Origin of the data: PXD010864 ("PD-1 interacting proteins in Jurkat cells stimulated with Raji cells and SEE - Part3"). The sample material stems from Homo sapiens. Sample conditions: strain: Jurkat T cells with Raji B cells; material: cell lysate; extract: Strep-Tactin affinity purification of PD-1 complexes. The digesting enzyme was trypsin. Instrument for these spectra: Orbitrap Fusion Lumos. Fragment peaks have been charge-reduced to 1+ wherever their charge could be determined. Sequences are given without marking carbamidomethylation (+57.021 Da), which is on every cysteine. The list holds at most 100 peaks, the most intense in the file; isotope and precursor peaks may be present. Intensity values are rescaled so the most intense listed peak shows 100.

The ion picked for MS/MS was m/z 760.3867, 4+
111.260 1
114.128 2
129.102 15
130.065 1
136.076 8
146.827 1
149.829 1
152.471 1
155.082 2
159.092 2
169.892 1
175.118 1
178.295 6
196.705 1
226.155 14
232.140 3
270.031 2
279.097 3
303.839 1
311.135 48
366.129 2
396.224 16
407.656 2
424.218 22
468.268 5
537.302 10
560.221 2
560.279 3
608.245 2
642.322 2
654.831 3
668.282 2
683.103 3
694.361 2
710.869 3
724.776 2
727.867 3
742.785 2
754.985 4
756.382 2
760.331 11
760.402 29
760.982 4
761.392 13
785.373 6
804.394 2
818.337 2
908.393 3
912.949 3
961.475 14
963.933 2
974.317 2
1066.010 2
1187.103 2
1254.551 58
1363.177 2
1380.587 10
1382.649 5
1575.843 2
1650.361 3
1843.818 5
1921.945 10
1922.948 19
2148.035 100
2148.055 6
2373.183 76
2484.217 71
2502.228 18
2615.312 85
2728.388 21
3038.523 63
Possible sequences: {"[-17.0265]-QAQILEPKPEPSLEIKPEQDGMEHVGR": "99%"}
PTMs: cyclisation to pyroglutamate on the N-terminus | Molecular formula: C132H212N36O44S | Matched intensity: 79% | Bonds covered: 13 of 26 | Protein match: Biotin--protein ligase (HLCS, P50747) | Position in protein: 37-63 | Organism: Homo sapiens
Peak identities: 155.082 [a2]; 175.118 [y1]; 226.155 [int PK]; 232.140 [y2]; 311.135 [b3]; 396.224 [a4]; 424.218 [b4]; 468.268 [y4]; 537.302 [b5]; 785.373 [y7]; 912.949 [y16²⁺]; 961.475 [y17²⁺]; 1066.010 [y19-NH3²⁺]; 1187.103 [y21²⁺]; 1254.551 [y11]; 1382.649 [y12]; 1921.945 [y17]; 1922.948 [y17 13C]; 2148.035 [y19]; 2373.183 [y21]; 2484.217 [y22-H2O]; 2502.228 [y22]; 2615.312 [y23]; 2728.388 [y24]; 3038.523 [precursor]